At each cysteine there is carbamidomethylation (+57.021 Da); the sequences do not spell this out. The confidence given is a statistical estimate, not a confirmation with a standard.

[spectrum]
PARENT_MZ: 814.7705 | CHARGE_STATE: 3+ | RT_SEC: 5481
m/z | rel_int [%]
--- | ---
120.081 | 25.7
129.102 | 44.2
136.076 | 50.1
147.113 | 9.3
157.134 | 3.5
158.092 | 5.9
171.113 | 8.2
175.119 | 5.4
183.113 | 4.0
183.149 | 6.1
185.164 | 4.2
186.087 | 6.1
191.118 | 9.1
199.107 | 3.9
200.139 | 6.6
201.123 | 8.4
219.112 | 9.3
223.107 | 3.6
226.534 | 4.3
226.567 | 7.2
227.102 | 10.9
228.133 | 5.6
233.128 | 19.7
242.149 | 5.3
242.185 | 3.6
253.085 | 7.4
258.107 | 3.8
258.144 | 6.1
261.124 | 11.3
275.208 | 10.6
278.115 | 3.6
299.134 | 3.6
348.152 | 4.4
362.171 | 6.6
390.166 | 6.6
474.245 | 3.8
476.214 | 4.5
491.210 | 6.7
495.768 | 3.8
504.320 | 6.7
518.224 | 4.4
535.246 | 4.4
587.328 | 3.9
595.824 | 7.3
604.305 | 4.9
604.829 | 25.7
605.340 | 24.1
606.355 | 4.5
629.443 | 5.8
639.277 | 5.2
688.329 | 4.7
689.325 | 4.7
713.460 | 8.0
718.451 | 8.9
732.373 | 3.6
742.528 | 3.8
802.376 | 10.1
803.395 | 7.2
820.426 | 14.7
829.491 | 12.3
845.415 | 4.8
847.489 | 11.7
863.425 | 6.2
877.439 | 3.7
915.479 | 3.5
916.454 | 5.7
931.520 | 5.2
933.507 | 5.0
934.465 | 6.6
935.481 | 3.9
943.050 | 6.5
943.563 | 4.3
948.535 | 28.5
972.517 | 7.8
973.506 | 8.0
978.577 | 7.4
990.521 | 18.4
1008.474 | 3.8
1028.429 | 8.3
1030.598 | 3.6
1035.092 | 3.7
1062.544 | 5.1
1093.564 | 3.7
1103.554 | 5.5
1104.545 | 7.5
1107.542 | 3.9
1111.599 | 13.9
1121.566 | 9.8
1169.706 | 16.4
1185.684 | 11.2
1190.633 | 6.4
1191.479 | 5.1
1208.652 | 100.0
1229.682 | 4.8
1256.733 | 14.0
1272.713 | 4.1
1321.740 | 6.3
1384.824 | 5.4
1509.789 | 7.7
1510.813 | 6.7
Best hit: IGSYNLTAIGMIPYTEITSAAKK
Probability: 99%
Modifications: none | Chemical formula: C110H180N26O34S | Monoisotopic mass: 2441.2876 Da | Error: +0.8 ppm | Explained intensity: 57% | Cleavages seen: 15 of 22 | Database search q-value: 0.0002 | Protein's organism: Fervidobacterium pennivorans | Stretches of unproven order: I1-G2, Y4-N5, L6-A8, I17-T18, S19-A21
Matched peaks: y11 1208.65; imm. Y 136.08; y1-H2O 129.10; y9 948.54; y11++ 604.83; int PY-CO 233.13; b10 990.52; b8 820.43; y10 1111.60; y8 847.49; int PY 261.12; y2 275.21; b11 1121.57; y1 147.11; y7 718.45; b2 171.11; b10-NH3 973.51; b10-H2O 972.52; y14 1509.79; b11-NH3 1104.55; y11-H2O++ 595.82; b8-NH3 803.40; y5 504.32; int PYTE 491.21; int PYT 362.17; int AK 200.14; y11-H2O 1190.63; y12 1321.74; b3 258.14; int NL 228.13; b11-H2O 1103.55; int AIG 242.15; y9-NH3 931.52; b9 933.51; b5-NH3 518.22; b5 535.25; a11 1093.56; int YN 278.12; b9-H2O 915.48

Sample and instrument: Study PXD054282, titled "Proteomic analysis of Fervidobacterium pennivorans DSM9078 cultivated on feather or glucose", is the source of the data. Sample origin: Fervidobacterium pennivorans DSM 9078. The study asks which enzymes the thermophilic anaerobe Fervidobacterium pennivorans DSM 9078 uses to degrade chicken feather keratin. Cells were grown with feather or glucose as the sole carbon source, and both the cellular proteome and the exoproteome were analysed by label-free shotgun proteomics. Sample conditions: strain: DSM 9078; genome: CP003260. The protease used was trypsin. The peptides were measured on Orbitrap Exploris 480.